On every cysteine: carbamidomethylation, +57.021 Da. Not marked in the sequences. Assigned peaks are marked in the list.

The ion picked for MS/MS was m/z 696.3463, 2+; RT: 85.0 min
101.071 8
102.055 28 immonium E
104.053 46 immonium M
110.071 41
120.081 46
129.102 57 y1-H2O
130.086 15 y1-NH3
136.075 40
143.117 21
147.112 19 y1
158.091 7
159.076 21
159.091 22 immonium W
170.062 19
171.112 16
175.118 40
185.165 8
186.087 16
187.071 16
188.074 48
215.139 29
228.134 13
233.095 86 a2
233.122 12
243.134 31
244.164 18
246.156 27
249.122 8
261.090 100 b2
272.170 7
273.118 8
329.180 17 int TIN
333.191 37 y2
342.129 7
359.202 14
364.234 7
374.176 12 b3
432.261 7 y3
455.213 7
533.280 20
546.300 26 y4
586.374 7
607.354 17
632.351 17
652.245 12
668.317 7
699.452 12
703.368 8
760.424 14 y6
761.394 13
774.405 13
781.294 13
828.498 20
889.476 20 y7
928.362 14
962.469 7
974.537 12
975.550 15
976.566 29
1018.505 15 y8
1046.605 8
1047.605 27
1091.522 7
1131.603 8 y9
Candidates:
  MELEETINVWK, 0.99
Mods: none; Monoisotopic mass: 1390.6803 Da; Cleavages seen: 8 of 10; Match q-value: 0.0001; Protein match: NADH dehydrogenase [ubiquinone] 1 alpha subcomplex subunit 6 (NDUFA6, A0ABI7ZHZ0); Organism: Felis catus; Order not fixed by the main ion series: M1-E2, T6-I7

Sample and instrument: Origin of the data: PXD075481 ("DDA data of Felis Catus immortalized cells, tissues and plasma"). Species of origin: Felis catus. Sample details: material: brain tissue; health: healthy. Protein cleavage by trypsin. Recorded with HCD fragmentation (instrument: Q Exactive HF).